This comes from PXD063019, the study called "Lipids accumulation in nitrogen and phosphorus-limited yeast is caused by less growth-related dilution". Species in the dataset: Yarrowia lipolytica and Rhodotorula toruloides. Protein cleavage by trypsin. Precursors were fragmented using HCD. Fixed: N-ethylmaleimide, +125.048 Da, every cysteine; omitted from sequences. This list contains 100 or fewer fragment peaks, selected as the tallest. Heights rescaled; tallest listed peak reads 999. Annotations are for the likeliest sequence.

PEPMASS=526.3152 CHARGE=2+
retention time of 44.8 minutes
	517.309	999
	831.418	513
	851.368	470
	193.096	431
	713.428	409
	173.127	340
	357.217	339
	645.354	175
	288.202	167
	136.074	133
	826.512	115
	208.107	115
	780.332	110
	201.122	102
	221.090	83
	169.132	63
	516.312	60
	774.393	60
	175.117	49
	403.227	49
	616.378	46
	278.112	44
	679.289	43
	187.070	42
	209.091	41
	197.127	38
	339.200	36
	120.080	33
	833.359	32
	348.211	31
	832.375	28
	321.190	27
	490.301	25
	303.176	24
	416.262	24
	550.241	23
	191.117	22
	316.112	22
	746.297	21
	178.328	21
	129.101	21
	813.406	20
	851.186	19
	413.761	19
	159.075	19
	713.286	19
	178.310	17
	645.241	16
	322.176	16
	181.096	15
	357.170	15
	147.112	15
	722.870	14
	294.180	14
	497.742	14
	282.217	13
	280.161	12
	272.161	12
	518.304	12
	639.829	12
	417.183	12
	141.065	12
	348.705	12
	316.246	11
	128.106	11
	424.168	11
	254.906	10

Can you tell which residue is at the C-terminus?
R, arginine.

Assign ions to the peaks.
y1 (175.117), b2-H2O (208.107), b2-NH3 (209.091), y2 (303.176), b3-H2O (321.190), b3-NH3 (322.176), b3 (339.200), y6-H2O²⁺ (348.211), y6-NH3²⁺ (348.705), y6²⁺ (357.217), y7²⁺ (413.761), y3 (416.262), y4 (517.309), b5-NH3 (518.304), y5 (616.378), y6 (713.428), y7 (826.512)

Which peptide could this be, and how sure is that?
QPIPVTIQR [very high]
Likely also present: GYGEEIDLR/2 at m/z 526.26, with b2 (221.090), b3 (278.112), y2 (288.202), y3 (403.227), y4 (516.312), y5 (645.354), y6 (774.393), y7 (831.418)